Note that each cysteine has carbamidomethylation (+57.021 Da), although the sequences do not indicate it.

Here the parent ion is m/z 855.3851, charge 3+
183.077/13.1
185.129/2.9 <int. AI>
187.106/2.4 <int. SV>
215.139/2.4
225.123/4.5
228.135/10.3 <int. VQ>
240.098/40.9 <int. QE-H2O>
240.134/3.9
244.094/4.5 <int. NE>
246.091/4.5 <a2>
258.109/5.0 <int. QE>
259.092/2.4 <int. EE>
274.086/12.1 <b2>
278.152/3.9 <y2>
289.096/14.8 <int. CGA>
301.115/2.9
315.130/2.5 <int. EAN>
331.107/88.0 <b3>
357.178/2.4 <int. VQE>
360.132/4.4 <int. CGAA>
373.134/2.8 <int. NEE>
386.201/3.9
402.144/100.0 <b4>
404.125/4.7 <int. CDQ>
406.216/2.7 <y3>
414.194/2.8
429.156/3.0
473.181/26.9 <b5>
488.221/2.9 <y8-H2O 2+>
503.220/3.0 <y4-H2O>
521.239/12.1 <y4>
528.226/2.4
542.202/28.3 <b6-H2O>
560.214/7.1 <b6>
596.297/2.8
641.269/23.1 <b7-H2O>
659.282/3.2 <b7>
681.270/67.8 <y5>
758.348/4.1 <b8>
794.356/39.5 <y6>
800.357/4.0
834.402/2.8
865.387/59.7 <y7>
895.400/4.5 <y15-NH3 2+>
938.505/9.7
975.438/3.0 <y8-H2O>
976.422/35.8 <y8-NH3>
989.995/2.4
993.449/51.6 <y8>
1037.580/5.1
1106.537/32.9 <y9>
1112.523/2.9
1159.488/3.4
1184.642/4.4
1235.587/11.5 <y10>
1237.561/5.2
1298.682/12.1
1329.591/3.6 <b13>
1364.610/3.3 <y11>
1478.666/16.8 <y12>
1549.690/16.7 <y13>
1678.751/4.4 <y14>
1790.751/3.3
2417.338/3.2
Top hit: (+42.01)-ACGAASVVQEANEEIQAICDQMK (99%)
Modified residues: acetylation on the N-terminus
Molecular formula: C103H170N30O40S3
Calculated mass: 2563.1353 Da
Precursor error: -0.7 ppm
Explained intensity: 89%
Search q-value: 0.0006
Species: Nematostella vectensis
Measured neutral mass: 2563.133 Da
Residues the ladder does not order: A1-C2, M22-K23

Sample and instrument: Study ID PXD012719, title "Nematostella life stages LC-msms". Derived from Nematostella vectensis. Digestion enzyme: trypsin. Measurements were performed with Q Exactive as the instrument. Multiply charged fragments may be listed at their singly charged m/z, since the data were charge-deconvoluted.